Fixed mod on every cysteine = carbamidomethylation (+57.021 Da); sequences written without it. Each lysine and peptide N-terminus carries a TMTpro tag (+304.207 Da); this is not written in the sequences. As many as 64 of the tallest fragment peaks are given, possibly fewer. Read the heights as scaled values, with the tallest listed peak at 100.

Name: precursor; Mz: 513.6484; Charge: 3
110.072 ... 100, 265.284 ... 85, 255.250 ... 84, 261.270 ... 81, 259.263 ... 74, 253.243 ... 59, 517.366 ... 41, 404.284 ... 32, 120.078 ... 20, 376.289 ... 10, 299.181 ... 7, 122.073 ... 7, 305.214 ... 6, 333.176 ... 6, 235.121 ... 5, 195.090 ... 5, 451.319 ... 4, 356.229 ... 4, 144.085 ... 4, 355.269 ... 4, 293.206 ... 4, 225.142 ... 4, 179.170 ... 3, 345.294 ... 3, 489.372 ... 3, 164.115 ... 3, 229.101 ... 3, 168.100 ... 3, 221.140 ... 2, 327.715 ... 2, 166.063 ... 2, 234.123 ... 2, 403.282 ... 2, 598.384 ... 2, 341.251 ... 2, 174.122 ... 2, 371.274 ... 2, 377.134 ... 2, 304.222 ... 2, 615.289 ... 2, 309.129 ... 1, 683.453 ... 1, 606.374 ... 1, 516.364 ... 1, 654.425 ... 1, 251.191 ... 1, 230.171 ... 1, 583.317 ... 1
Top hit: VLHGMVFK (prob. 98%)
Calculated mass: 1537.9300 Da
Peptide ends: one end was not made by the enzyme
Labelled peaks: 110.072 -> imm. H, 517.366 -> b2, 404.284 -> b1, 120.078 -> imm. F, 376.289 -> a1, 305.214 -> cleaved tag, 451.319 -> y1, 356.229 -> b4++, 489.372 -> a2, 327.715 -> b3++, 598.384 -> y2, 654.425 -> b3

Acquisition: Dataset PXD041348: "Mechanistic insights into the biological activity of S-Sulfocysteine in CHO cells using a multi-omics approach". Organism of origin: Cricetulus griseus. Recorded for this sample: run type: fraction series; strain: CHO-K1 GS; material: cells; extract: tryptic peptides, high pH reversed-phase fraction; fraction: fraction 4. The protease here was trypsin. Acquisition was done on timsTOF Pro.